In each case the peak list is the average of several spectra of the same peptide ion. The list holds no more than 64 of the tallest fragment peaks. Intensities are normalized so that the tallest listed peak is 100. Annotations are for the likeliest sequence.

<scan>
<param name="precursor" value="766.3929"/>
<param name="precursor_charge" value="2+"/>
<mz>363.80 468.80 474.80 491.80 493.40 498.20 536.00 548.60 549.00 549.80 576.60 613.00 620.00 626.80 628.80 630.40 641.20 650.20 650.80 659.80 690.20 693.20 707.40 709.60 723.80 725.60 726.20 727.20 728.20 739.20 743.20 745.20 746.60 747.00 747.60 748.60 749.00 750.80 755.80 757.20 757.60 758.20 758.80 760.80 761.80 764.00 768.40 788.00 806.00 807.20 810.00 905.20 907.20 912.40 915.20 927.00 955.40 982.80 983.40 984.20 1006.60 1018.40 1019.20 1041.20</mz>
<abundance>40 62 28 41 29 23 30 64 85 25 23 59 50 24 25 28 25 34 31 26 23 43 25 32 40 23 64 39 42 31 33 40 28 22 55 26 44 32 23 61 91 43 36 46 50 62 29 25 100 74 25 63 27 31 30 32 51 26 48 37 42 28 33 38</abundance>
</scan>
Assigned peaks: 806.00 -> y8, 549.00 -> y5, 726.20 -> b7, 905.20 -> y9, 757.20 -> precursor-H2O++, 620.00 -> y6, 983.40 -> b10, 749.00 -> y7, 491.80 -> y4, 363.80 -> y3, 727.20 -> b7 13C, 709.60 -> y14++, 912.40 -> b9, 1018.40 -> y10
Putative peptide: ITDLAIVGEAGQC[Carbamidomethyl]GK (near certain)
Calculated monoisotopic mass: 1530.7712 Da
Bonds covered: 9 of 14

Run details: Biological source: Danio rerio. Fragmentation mode: CID. Fragments were measured at unit resolution, so match them within 0.5 m/z.